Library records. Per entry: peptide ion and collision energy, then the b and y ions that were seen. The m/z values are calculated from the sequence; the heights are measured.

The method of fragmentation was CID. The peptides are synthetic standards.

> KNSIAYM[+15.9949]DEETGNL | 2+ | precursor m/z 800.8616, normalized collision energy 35
243.1452  2 b2; 246.1448  2 y2; 303.1663  3 y3; 330.1772  2 b3; 404.2140  11 y4
443.2613  20 b4; 514.2984  27 b5; 533.2566  5 y5; 599.2582  2 b10^2; 649.7821  5 b11^2
662.2991  6 y6; 677.3617  40 b6; 678.2928  15 b12^2; 735.3143  100 b13^2; 777.3261  16 y7
824.3971  22 b7; 924.3615  23 y8; 939.4241  16 b8; 1068.4667  17 b9; 1087.4248  35 y9
1158.4619  38 y10; 1197.5093  35 b10; 1271.5460  3 y11; 1298.5569  21 b11; 1355.5784  14 b12
1358.5780  4 y12

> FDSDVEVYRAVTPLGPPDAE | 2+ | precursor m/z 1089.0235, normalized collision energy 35
431.1772  2 y4; 528.2300  16 y5; 585.2515  15 y6; 693.2726  2 b6; 698.3356  2 y7
792.3410  3 b7; 795.3883  97 y8; 796.9014  2 b14^2; 896.4360  65 y9; 955.4044  3 b8
979.9783  1 b18^2; 995.5044  3 y10; 1015.4893  12 y19^2; 1066.5415  6 y11; 1111.5055  8 b9
1182.5426  5 b10; 1222.6426  8 y12; 1281.6110  67 b11; 1382.6587  100 b12; 1385.7059  9 y13
1484.7744  3 y14; 1592.7955  17 b14; 1613.8170  3 y15; 1649.8170  13 b15

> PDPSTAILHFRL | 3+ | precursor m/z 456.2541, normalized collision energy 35
213.0870  16 b2; 286.6688  3 y4^2; 288.2030  1 y2; 343.2108  6 y5^2; 397.1718  5 b4
399.7529  6 y6^2; 435.2714  18 y3; 485.7953  3 y8^2; 529.3113  5 y9^2; 569.2566  7 b6
572.3303  9 y4; 577.8376  100 y10^2; 618.3302  4 b11^2; 635.3511  8 y11^2; 682.3406  4 b7
685.4144  6 y5; 798.4985  2 y6

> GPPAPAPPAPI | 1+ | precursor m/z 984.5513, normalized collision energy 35
397.2445  2 y4; 420.2242  2 b5; 491.2613  5 b6; 494.2973  100 y5; 588.3140  9 b7
662.3872  26 y7; 685.3668  2 b8; 733.4243  2 y8; 756.4039  48 b9; 830.4771  10 y9
853.4567  2 b10; 927.5298  4 y10

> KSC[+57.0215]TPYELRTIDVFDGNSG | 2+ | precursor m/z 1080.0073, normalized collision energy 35
334.1357  1 y4; 449.1627  2 y5; 477.2126  6 b4; 568.2819  2 b9^2; 574.2654  2 b5
590.7833  1 y11^2; 596.2311  5 y6; 618.8057  2 b10^2; 647.3253  2 y12^2; 675.3477  4 b11^2
695.2995  9 y7; 711.8466  6 y13^2; 732.8612  13 b12^2; 737.3287  3 b6; 782.3954  9 b13^2
793.3783  3 y14^2; 810.3264  6 y8; 841.9047  8 y15^2; 855.9296  13 b14^2; 866.3713  6 b7
892.4285  6 y16^2; 913.4431  100 b15^2; 923.4105  3 y9; 941.9538  11 b16^2; 972.4438  5 y17^2
979.4553  5 b8; 998.9753  18 b17^2; 1015.9598  26 y18^2; 1024.4581  9 y10; 1042.4913  45 b18^2
1135.5564  5 b9; 1180.5593  7 y11; 1236.6041  3 b10; 1293.6433  17 y12; 1349.6882  20 b11
1422.6859  4 y13; 1464.7151  38 b12; 1563.7836  12 b13; 1585.7493  2 y14; 1682.8020  16 y15
1710.8519  3 b14; 1783.8497  3 y16

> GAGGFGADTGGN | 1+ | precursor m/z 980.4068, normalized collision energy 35
348.1514  4 y4; 390.1772  3 b5; 447.1987  3 b6; 463.1783  18 y5; 518.2358  11 b7
534.2155  4 y6; 591.2369  36 y7; 633.2627  59 b8; 734.3104  45 b9; 738.3053  27 y8
791.3318  37 b10; 795.3268  26 y9; 848.3533  43 b11; 852.3483  100 y10; 923.3854  6 y11

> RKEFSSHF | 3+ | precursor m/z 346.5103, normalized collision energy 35
143.1053  1 b2^2; 166.0863  32 y1; 207.6266  5 b3^2; 281.1608  12 b4^2; 285.2033  11 b2
303.1452  6 y2; 312.6425  7 y5^2; 324.6768  1 b5^2; 368.1928  1 b6^2; 377.1638  2 y6^2
390.1772  5 y3; 414.2459  13 b3; 436.7223  100 b7^2; 477.2092  16 y4; 624.2776  5 y5
735.3784  1 b6

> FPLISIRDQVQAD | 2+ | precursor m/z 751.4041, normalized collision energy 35
245.1284  3 b2; 333.1405  5 y3; 358.2125  7 b3; 432.2089  5 y4; 471.2966  13 b4
471.7740  4 b8^2; 516.2595  3 y9^2; 558.3286  6 b5; 560.2675  6 y5; 572.8015  3 y10^2
585.3375  11 b10^2; 629.3435  11 y11^2; 649.3668  49 b11^2; 671.4127  12 b6; 675.2944  28 y6
677.8699  13 y12^2; 684.8853  100 b12^2; 827.5138  8 b7; 831.3955  12 y7; 942.5407  9 b8
944.4796  10 y8; 1031.5116  32 y9; 1070.5994  12 b9; 1144.5957  9 y10; 1169.6677  20 b10
1257.6797  7 y11; 1297.7263  3 b11

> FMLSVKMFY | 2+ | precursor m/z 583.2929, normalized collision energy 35
182.0812  12 y1; 279.1162  44 b2; 329.1496  15 y2; 392.2002  11 b3; 419.2217  2 b7^2
444.2384  6 y7^2; 460.1901  4 y3; 479.2323  14 b4; 492.7559  17 b8^2; 509.7586  2 y8^2
588.2850  3 y4; 687.3535  17 y5; 706.3956  4 b6; 774.3855  50 y6; 837.4362  20 b7
887.4695  100 y7; 984.5045  41 b8; 1018.5100  2 y8

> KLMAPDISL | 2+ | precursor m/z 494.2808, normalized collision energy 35
219.1339  53 y2; 242.1863  2 b2; 332.2180  3 y3; 373.2268  33 b3; 385.2175  3 b7^2
428.7335  32 b8^2; 444.2639  80 b4; 447.2449  3 y4; 541.3167  3 b5; 544.2977  73 y5
615.3348  40 y6; 656.3436  8 b6; 746.3753  4 y7; 769.4277  100 b7; 856.4597  63 b8

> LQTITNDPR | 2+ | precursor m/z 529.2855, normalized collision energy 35
175.1190  3 y1; 242.1499  21 b2; 272.1717  100 y2; 343.1976  8 b3; 387.1987  3 y3
408.7141  2 y7^2; 456.2816  15 b4; 472.7434  3 y8^2; 501.2416  8 y4; 557.3293  3 b5
602.2892  21 y5; 671.3723  2 b6; 715.3734  15 y6; 786.3992  78 b7; 816.4210  70 y7

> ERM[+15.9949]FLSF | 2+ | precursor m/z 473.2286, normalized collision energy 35
166.0863  59 y1; 253.1183  100 y2; 286.1510  3 b2; 347.1731  5 b5^2; 366.2024  10 y3
390.6891  15 b6^2; 408.7073  6 y6^2; 433.1864  4 b3; 513.2708  3 y4; 580.2548  11 b4
660.3062  4 y5; 693.3389  90 b5; 780.3709  64 b6; 816.4073  3 y6